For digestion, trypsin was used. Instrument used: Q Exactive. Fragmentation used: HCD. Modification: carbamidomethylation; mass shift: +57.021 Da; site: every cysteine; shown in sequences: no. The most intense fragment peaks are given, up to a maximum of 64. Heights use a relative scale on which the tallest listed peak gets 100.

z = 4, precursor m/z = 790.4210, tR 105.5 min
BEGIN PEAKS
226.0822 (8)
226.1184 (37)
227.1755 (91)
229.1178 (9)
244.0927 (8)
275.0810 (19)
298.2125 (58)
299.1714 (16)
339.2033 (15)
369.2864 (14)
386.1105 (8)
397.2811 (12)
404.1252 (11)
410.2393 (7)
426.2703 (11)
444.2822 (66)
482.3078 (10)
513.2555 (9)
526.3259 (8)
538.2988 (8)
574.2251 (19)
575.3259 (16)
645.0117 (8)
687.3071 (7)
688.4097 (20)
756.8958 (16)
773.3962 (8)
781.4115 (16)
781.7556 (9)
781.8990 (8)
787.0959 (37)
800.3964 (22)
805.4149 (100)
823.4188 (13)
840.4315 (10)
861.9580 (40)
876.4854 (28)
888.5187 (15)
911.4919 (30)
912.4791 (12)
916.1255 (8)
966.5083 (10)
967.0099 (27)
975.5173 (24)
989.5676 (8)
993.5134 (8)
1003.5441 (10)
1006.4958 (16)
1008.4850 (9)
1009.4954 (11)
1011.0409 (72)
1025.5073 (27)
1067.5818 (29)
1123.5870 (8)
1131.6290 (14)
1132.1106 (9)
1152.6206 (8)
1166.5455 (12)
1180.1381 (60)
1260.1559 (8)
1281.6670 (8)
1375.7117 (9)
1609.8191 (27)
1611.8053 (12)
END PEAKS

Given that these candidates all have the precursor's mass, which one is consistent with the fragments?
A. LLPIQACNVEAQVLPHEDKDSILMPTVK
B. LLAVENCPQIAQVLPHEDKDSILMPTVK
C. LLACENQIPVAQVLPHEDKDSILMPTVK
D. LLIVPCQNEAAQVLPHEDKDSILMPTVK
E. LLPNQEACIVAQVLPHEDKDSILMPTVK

(B)
Matched b and y ions by option: 15 for A, 24 for B, 16 for C, 15 for D and 15 for E.

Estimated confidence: 0.99
Peak annotations:
mz,ion
444.2822,y4+
575.3259,y5+ +M
688.4097,y6+ +L
888.5187,y8+ +SI
1003.5441,y9+ +D
1375.7117,y12+ +EDK
756.8958,y13++ +H
1609.8191,y14+ +P
805.4149,y14++
861.9580,y15++ +L
911.4919,y16++ +V
975.5173,y17++ +Q
1011.0409,y18++ +A
1067.5818,y19++ +I
1180.1381,y21++ +PQ
787.0959,y21+++
1260.1559,y22++ +C
840.4315,y22+++
227.1755,b2+ +LL
298.2125,b3+ +A
397.2811,b4+ +V
526.3259,b5+ +E
800.3964,b7+ +NC
1025.5073,b9+ +PQ
426.2703,y4-H2O+
966.5083,y17-H2O++
967.0099,y17-NH3++
1008.4850,b9-NH3+
369.2864,a4+
226.0822,int(EN-H2O)
226.1184,int(PQ)
229.1178,int(VE)
244.0927,int(EN)
275.0810,int(NC)
299.1714,int(AQV)
339.2033,int(PQI)
386.1105,int(ENC-H2O)
404.1252,int(ENC)
410.2393,int(PQIA)
538.2988,int(PQIAQ)
1009.4954,b9-NH3+ 13C